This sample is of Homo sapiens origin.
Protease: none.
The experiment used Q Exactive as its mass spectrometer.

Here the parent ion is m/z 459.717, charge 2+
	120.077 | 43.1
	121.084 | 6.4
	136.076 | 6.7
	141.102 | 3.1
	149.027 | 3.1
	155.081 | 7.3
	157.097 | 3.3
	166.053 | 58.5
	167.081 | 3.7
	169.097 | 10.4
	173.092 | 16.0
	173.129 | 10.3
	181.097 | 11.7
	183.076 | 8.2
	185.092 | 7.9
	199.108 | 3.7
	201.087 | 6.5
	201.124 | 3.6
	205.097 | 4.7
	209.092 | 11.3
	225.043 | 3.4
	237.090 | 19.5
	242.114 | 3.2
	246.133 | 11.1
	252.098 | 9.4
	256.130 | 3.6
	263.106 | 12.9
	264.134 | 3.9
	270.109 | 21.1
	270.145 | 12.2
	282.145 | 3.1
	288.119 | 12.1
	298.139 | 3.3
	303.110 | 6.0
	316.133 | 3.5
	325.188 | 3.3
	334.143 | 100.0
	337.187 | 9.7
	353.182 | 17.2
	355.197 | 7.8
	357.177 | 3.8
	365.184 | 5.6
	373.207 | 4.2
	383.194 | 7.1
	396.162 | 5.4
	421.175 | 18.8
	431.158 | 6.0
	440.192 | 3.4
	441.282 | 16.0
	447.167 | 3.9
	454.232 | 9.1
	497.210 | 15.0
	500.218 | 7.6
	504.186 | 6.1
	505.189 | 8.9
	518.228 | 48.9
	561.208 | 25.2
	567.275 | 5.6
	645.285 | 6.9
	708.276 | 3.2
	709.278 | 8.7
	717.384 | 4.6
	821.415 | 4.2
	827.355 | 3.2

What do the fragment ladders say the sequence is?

A precursor at m/z 459.717 with charge 2+ means a neutral mass of 917.419 Da.

y ladder (C-terminus first), start = water + proton (19.018):
y1 166.053: +147.035 = M(+15.99)
y2 237.090: +71.037 = A
y3 334.143: +97.053 = P
y4 421.175: +87.032 = S
y5 518.228: +97.053 = P
Last y ion to MH+: 400.20 = residues left unassigned

b series from the N-terminal end, starting value H+ (1.007):
b2 201.087: +200.080 = a gap, perhaps A + E, or C + P
b3 288.119: +87.032 = S

Given the precursor mass, the b ion at 288.119 and the y ion at 518.228 break bonds that are 113.09 apart: L/I

The steps fix [gap 200.080]SLPSPAM[+15.9949], where a mass stands for residues that they leave open. Mass does not tell L from I, so L stands for either.

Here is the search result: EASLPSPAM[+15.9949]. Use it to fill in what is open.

- EA: calculated 200.080, observed 200.080
The whole peptide comes to 917.416 Da, against 917.419 measured.

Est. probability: 99%
Fragment matches:
mz,ion
141.102,int(PA-CO)
157.097,int(PS-CO)
166.053,y(1)
167.081,int(PS-H2O)
169.097,int(PA)
173.092,a(2)
173.129,int(SL-CO)
183.076,b(2)-H2O
185.092,int(PS)
201.087,b(2)
201.124,int(SL)
237.090,y(2)
256.130,int(SPA)
264.134,int(PSP-H2O)
270.109,b(3)-H2O
270.145,y(3)-CH4SO
282.145,int(PSP)
288.119,b(3)
316.133,y(3)-H2O
334.143,y(3)
353.182,int(PSPA)
357.177,y(4)-CH4SO
383.194,b(4)-H2O
421.175,y(4)
454.232,y(5)-CH4SO
500.218,y(5)-H2O
518.228,y(5)
567.275,b(6)-H2O